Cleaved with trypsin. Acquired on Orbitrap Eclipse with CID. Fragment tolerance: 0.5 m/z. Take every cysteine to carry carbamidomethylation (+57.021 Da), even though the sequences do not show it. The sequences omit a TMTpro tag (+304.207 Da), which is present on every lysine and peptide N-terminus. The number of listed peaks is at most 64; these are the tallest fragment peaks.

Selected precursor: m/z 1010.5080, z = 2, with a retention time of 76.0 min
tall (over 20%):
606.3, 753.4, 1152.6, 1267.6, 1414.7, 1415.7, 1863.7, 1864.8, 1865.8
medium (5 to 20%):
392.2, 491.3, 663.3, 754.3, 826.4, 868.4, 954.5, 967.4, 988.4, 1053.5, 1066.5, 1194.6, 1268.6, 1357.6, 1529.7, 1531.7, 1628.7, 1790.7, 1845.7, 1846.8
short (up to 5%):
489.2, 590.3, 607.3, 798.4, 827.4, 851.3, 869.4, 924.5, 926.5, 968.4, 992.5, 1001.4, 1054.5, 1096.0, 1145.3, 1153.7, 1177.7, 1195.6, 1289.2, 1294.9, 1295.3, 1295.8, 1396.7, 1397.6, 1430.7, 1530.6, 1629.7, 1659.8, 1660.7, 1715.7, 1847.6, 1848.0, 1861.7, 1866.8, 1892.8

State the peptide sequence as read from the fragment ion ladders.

For precursor m/z 1010.5080 and charge 2+: neutral mass 2019.001 Da.

y ladder, read from the C-terminal end, beginning with water plus a proton (19.018):
y ion 489.2: +470.2 = a stretch of undetermined residues
y ion 590.3: +101.1 = T
y ion 753.4: +163.1 = Y
y ion 868.4: +115.0 = D
y ion 967.4: +99.0 = V
y ion 1066.5: +99.1 = V
y ion 1194.6: +128.1 = Q
y ion 1357.6: +163.0 = Y
y ion 1414.7: +57.1 = G
y ion 1529.7: +115.0 = D
y ion 1628.7: +99.0 = V
Delta (MH+ - last y): 391.3 = S with the terminal +304.21

The b series goes from the N-terminus, and its starting value is a proton (1.007):
b1 392.2: +391.2 = S with the terminal +304.21
b2 491.3: +99.1 = V
b3 606.3: +115.0 = D
b4 663.3: +57.0 = G
b5 826.4: +163.1 = Y
b6 954.5: +128.1 = Q
b7 1053.5: +99.0 = V
b8 1152.6: +99.1 = V
b9 1267.6: +115.0 = D
b10 1430.7: +163.1 = Y
b11 1531.7: +101.0 = T
b12 1659.8: +128.1 = Q
Gap between the last b ion and the whole peptide (MH+, less water): 342.2 = tentatively R + W, order unknown

That gives SVDGYQVVDYTQ(342.2 Da); these steps do not settle the rest.

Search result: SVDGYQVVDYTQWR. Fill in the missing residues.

The gap of 342.2 is WR, calculated 342.180.
The peptide's calculated mass is 2019.002 Da.

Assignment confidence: near certain
Peak annotations:
| m/z | ion |
|---|---|
| 1414.7 | y11 |
| 753.4 | y5 |
| 1267.6 | b9 |
| 606.3 | b3 |
| 1415.7 | y11 iso1 |
| 1152.6 | b8 |
| 1529.7 | y12 |
| 1053.5 | b7 |
| 868.4 | y6 |
| 954.5 | b6 |
| 754.3 | y5 iso1 |
| 967.4 | y7 |
| 1268.6 | b9 iso1 |
| 1066.5 | y8 |
| 1628.7 | y13 |
| 1194.6 | y9 |
| 826.4 | b5 |
| 392.2 | b1 |
| 663.3 | b4 |
| 491.3 | b2 |
| 1531.7 | b11 |
| 1357.6 | y10 |
| 1430.7 | b10 |
| 1397.6 | y11-NH3 |
| 1530.6 | y12 iso1 |
| 590.3 | y4 |
| 1195.6 | y9 iso1 |
| 1629.7 | y13 iso1 |
| 1001.4 | precursor-H2O++ |
| 798.4 | a5 |
| 607.3 | b3 iso1 |
| 1659.8 | b12 |
| 968.4 | y7 iso1 |
| 827.4 | b5 iso1 |
| 1054.5 | b7 iso1 |
| 869.4 | y6 iso1 |
| 1153.7 | b8 iso1 |
| 851.3 | y6-NH3 |
| 1660.7 | b12 iso1 |
| 926.5 | a6 |
| 1396.7 | y11-H2O |
| 489.2 | y3 |